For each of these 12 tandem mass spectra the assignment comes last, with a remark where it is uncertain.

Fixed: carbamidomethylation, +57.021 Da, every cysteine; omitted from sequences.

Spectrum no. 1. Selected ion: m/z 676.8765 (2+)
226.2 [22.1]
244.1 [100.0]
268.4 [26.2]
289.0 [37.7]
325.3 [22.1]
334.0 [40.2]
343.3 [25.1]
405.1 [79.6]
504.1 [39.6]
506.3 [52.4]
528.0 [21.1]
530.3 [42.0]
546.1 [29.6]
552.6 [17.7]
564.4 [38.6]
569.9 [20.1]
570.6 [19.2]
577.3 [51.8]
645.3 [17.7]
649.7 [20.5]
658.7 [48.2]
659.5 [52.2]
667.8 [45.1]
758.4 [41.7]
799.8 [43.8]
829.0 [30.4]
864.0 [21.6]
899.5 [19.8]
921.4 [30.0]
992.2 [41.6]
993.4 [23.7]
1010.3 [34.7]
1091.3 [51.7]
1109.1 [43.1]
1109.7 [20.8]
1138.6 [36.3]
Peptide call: LTFSDLVAYVPK
Certainty: 95%
Observed mass: 1351.738 Da
Identified fragments:
mz,ion
244.1,y2 +PK
343.3,y3 +V
506.3,y4 +Y
577.3,y5 +A
1138.6,y10
569.9,y10 2+
1109.7,b10
226.2,y2-H2O
325.3,y3-H2O
667.8,precursor-H2O 2+

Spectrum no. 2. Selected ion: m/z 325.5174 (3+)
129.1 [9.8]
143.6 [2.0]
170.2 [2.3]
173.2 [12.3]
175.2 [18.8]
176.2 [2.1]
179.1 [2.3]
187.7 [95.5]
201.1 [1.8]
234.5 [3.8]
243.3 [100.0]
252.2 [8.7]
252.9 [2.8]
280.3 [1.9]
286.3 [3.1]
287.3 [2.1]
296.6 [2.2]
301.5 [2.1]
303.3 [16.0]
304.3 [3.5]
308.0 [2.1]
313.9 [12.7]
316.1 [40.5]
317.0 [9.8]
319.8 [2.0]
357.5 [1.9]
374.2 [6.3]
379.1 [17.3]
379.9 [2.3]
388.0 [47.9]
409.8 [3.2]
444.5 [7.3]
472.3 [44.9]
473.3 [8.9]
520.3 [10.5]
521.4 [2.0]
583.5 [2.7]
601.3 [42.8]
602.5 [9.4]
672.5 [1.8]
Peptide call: SIRDEAKR
Certainty: 90%
Observed mass: 973.530 Da
Identified fragments:
mz,ion
175.2,y1 +R
303.3,y2 +K
374.2,y3 +A
187.7,y3 2+
252.2,y4 2+ +E
388.0,y6 2+ +RD
444.5,y7 2+ +I
179.1,b3 2+ +SIR
472.3,b4 +D
601.3,b5 +E
286.3,y2-NH3
243.3,y4-H2O 2+
173.2,a2
473.3,b4 M+1
602.5,b5 M+1

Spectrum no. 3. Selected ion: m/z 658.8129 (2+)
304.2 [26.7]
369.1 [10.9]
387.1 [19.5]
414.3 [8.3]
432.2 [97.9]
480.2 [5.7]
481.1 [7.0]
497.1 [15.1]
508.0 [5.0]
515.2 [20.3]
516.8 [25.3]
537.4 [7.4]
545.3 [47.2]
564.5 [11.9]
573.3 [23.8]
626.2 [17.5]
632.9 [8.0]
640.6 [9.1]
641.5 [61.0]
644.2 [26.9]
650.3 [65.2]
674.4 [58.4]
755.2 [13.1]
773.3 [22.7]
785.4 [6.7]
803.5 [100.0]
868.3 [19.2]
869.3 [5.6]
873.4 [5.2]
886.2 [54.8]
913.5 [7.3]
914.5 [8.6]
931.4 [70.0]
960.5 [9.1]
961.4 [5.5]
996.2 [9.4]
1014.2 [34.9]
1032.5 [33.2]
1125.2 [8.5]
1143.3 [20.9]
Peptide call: not identified
Observed mass: 1315.611 Da

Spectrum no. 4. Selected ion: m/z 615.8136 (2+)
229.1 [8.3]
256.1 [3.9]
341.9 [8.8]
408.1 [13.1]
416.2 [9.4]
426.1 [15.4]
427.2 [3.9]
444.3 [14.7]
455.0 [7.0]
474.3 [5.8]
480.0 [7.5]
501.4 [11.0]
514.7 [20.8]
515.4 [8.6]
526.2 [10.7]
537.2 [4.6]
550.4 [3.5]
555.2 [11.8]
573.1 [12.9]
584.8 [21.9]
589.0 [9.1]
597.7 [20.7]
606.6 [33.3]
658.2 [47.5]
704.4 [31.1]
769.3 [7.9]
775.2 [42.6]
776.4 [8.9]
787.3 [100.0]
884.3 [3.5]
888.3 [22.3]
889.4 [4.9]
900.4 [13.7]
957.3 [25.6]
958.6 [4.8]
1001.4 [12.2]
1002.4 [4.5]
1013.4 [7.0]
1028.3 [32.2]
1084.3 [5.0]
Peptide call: TTAGIEPEDVAK
Certainty: 98%
Observed mass: 1229.613 Da
Identified fragments:
mz,ion
658.2,y6
787.3,y7 +E
900.4,y8 +I
957.3,y9 +G
1028.3,y10 +A
514.7,y10 2+
444.3,b5
573.1,b6 +E
1013.4,b10
1084.3,b11 +A
769.3,y7-H2O
256.1,b3-H2O
426.1,b5-H2O
555.2,b6-H2O
416.2,a5
606.6,precursor-H2O 2+
427.2,b5-H2O M+1

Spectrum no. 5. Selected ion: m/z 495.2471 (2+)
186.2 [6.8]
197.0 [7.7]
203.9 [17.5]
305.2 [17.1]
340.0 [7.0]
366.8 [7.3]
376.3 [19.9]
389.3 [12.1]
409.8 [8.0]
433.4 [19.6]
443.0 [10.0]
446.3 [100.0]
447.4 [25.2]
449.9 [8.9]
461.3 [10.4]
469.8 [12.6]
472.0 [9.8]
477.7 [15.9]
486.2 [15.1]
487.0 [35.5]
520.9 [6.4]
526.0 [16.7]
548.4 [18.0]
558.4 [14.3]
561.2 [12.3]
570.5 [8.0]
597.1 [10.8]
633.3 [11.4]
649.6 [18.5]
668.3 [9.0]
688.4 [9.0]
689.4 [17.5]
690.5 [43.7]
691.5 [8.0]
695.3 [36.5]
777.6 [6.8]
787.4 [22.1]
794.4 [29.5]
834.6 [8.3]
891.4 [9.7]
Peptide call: no confident match
Observed mass: 988.480 Da

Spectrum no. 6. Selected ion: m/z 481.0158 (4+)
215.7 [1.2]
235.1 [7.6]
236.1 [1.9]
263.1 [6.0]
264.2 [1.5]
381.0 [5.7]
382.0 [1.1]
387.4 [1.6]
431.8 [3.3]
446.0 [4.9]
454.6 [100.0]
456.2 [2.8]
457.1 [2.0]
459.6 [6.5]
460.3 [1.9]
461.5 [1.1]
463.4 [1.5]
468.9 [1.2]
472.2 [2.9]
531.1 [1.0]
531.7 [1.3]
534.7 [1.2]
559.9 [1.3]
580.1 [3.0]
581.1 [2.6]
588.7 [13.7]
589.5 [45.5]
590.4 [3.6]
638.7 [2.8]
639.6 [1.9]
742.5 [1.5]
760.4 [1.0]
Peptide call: not identified
Observed mass: 1920.034 Da

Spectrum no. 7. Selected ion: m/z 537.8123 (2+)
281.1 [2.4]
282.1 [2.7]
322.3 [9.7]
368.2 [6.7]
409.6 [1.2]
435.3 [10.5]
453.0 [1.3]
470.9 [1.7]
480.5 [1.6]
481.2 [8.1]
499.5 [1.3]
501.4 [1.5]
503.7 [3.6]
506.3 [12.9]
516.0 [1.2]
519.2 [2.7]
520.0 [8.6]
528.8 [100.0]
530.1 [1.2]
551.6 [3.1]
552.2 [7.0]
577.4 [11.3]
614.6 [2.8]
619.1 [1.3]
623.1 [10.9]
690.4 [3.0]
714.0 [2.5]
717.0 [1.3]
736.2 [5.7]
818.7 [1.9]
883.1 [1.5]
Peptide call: QQQLAALFR
Certainty: 98%
Taxon: Oryza sativa; Observed mass: 1073.610 Da
Identified fragments:
mz,ion
322.3,y2 +FR
435.3,y3 +L
506.3,y4 +A
577.4,y5 +A
690.4,y6 +L
368.2,b3-NH3
481.2,b4-NH3
552.2,b5-NH3
528.8,precursor-H2O 2+

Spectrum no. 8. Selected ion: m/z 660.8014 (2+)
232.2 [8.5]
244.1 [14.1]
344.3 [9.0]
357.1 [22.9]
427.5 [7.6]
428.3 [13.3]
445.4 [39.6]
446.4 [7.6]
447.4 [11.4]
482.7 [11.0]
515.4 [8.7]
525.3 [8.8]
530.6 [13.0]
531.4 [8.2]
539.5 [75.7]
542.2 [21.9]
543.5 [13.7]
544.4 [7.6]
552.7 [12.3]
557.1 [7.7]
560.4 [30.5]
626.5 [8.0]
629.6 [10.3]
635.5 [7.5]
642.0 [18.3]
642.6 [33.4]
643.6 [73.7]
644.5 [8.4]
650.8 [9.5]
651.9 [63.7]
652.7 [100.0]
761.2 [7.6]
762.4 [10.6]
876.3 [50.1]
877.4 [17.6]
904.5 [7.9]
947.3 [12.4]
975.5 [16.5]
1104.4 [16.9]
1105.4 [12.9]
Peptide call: NELASMDDNRR
Certainty: 95%
Observed mass: 1319.588 Da
Identified fragments:
mz,ion
445.4,y3 +NRR
560.4,y4 +D
447.4,y7 2+ +SMD
482.7,y8 2+ +A
539.5,y9 2+ +L
244.1,b2 +NE
357.1,b3 +L
428.3,b4 +A
515.4,b5 +S
761.2,b7 +MD
876.3,b8 +D
542.2,y4-H2O
947.3,y8-NH3
651.9,precursor-H2O 2+
652.7,precursor-NH3 2+
446.4,y3 M+1
877.4,b8 M+1

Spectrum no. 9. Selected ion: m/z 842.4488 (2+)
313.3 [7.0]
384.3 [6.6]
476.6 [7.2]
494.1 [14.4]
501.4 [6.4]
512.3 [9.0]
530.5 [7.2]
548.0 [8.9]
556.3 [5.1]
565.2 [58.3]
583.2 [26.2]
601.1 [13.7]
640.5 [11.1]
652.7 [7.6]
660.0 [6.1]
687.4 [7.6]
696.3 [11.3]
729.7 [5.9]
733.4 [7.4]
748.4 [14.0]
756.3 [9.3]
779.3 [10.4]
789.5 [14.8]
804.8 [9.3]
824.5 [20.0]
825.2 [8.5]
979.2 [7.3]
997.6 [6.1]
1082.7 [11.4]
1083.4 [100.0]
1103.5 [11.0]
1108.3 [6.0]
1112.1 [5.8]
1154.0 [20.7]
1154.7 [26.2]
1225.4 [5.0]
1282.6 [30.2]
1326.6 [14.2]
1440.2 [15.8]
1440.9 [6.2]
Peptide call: STAAAGAAPVSLDTINPK
Certainty: 99%
Observed mass: 1682.883 Da
Identified fragments:
mz,ion
687.4,y6
494.1,y9 2+ +VSL
1083.4,y10 +P
1154.7,y11 +A
1225.4,y12 +A
1282.6,y13 +G
748.4,y16 2+ +AAA
601.1,b8
997.6,b12
1326.6,b15 +DTI
1440.9,b16 +N
313.3,b4-H2O
384.3,b5-H2O
512.3,b7-H2O
583.2,b8-H2O
779.3,b10-H2O

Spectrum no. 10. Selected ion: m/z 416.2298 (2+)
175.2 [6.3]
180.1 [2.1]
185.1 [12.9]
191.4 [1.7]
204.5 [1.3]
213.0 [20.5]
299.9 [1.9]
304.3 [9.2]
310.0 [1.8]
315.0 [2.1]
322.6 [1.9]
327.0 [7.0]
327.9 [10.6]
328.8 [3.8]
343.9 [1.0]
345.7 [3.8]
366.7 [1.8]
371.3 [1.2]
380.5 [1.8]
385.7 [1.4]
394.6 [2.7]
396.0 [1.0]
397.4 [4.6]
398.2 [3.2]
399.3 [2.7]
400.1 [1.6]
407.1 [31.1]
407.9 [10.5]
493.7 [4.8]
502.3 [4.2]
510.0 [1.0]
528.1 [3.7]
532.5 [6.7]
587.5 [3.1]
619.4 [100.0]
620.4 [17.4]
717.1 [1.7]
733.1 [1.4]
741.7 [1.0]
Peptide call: VISIDER
Certainty: 65%
Observed mass: 830.445 Da
Identified fragments:
mz,ion
175.2,y1 +R
304.3,y2 +E
532.5,y4 +ID
619.4,y5 +S
213.0,b2 +VI
185.1,a2
407.1,precursor-H2O 2+
620.4,y5 M+1

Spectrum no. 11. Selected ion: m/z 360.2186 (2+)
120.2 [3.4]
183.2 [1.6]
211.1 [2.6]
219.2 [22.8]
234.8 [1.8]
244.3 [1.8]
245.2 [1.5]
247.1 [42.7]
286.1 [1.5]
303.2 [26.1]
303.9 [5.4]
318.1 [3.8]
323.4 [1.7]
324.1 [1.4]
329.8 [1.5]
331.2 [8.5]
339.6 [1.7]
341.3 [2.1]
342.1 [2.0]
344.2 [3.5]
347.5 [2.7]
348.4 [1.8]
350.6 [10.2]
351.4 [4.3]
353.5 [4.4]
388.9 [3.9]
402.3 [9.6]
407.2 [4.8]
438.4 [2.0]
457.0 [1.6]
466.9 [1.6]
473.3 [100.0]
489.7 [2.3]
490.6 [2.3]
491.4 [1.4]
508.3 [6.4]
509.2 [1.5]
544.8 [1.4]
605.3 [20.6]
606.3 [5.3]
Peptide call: FVAAGVR
Certainty: 30%
Observed mass: 718.423 Da
Identified fragments:
mz,ion
331.2,y3 +GVR
402.3,y4 +A
473.3,y5 +A
247.1,b2 +FV
318.1,b3 +A
219.2,a2

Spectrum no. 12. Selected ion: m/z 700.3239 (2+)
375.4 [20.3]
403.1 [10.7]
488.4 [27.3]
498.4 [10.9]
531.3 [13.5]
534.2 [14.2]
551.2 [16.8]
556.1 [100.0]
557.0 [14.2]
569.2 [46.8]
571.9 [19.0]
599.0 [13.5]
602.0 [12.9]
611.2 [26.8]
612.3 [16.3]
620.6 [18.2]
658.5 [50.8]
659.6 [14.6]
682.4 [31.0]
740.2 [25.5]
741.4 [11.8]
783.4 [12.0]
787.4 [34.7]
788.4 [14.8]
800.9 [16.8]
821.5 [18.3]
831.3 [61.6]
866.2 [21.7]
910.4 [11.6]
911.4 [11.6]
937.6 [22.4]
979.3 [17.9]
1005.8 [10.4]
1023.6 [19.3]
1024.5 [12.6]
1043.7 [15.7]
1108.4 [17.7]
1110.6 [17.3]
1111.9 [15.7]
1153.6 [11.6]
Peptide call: no peptide assigned
Observed mass: 1398.633 Da

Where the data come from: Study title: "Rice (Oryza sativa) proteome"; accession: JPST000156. The sample was taken from Oryza sativa. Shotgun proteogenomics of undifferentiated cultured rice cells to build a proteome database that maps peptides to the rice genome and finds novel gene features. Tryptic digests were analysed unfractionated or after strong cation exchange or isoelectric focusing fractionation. The protein sample was treated with trypsin for digestion. Instrument used: LTQ Orbitrap. MS2 resolution: low (0.5 m/z tolerance).